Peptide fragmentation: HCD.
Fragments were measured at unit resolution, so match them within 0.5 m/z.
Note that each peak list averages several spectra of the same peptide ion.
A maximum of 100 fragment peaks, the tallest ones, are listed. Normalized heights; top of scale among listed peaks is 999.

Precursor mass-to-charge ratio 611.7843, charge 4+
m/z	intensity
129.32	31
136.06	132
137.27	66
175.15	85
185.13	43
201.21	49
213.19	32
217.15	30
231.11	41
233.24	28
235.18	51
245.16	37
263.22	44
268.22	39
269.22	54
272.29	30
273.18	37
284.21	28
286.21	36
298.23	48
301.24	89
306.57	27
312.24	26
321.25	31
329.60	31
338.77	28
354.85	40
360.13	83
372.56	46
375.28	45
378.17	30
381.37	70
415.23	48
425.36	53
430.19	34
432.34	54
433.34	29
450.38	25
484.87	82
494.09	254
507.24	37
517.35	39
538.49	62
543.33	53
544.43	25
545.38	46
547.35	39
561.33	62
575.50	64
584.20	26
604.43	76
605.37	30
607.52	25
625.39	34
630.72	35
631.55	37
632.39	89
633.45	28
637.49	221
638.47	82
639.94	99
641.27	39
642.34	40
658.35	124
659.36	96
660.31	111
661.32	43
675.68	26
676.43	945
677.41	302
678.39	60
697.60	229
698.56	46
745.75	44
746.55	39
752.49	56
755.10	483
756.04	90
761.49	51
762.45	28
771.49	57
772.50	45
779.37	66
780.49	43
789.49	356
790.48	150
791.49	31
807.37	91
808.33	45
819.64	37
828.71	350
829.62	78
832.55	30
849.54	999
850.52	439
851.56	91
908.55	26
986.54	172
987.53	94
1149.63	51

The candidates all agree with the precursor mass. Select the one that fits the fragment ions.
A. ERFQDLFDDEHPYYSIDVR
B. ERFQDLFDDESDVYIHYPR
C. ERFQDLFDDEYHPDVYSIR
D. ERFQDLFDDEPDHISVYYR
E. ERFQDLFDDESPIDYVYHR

C (ERFQDLFDDEYHPDVYSIR). b and y ions matched in the spectrum: 19 for A, 18 for B, 26 for C, 16 for D and 18 for E.

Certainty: 99%
Fragment matches: 136.06 immonium Y; 175.15 y_1; 268.22 b_2-H2O; 269.22 b_2-NH3; 286.21 b_2; 375.28 y_3; 494.09 y_8(2+); 543.33 b_4-H2O; 561.33 b_4; 637.49 y_5; 638.47 y_5 isotope; 639.94 y_10(2+); 658.35 b_5-H2O; 676.43 b_5; 677.41 b_5 isotope; 697.60 y_11(2+); 752.49 y_6; 755.10 y_12(2+); 771.49 b_6-H2O; 789.49 b_6; 790.48 b_6 isotope; 828.71 y_13(2+); 832.55 y_7-NH3; 849.54 y_7; 850.52 y_7 isotope; 986.54 y_8; 987.53 y_8 isotope